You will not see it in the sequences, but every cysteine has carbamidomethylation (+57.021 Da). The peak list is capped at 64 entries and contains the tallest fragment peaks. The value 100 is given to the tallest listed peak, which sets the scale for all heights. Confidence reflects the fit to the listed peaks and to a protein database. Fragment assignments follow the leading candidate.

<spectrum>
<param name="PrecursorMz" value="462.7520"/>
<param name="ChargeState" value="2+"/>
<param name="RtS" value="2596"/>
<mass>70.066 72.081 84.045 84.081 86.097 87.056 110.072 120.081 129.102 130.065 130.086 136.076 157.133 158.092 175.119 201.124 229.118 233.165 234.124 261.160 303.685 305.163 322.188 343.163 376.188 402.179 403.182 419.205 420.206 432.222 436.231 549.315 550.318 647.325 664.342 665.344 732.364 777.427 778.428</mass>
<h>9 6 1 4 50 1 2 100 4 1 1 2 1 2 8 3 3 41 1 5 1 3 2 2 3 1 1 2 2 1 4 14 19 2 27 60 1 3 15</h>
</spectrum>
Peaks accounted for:
- L/I immonium, 86.10
- N immonium, 87.06
- F immonium, 120.08
- y1-NH3, 158.09
- y1, 175.12
- internal LD-CO, 201.12
- internal LD, 229.12
- a2, 233.17
- b2, 261.16
- y2-NH3, 305.16
- y2, 322.19
- internal DLN, 343.16
- b3, 376.19
- y3-NH3, 419.21
- y3, 436.23
- y4, 549.32
- y5, 664.34
- y6, 777.43
Interpretation: FLDLNFR
Reliability: 99%
Not ruled out: none in contention
Modifications: none; Monoisotopic mass: 923.4865 Da; Share of listed intensity explained: 66%; Backbone bonds with an ion: 6 of 6; Measured neutral mass: 923.489 Da; Stretches of unproven order: none

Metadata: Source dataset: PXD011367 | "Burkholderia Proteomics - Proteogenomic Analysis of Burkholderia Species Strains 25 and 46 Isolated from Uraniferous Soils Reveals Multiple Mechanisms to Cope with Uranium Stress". Sample organism: Burkholderia sp. H5.7(2011). Sample conditions: strain: SRS-46; genome: SAMN08567954; material: cells; treatment: untreated (no uranium); dose: 0 µM uranium; time: 1 day; medium: 4 M medium with 0.04% yeast extract. Digestion enzyme: trypsin. Acquisition was done on Q Exactive.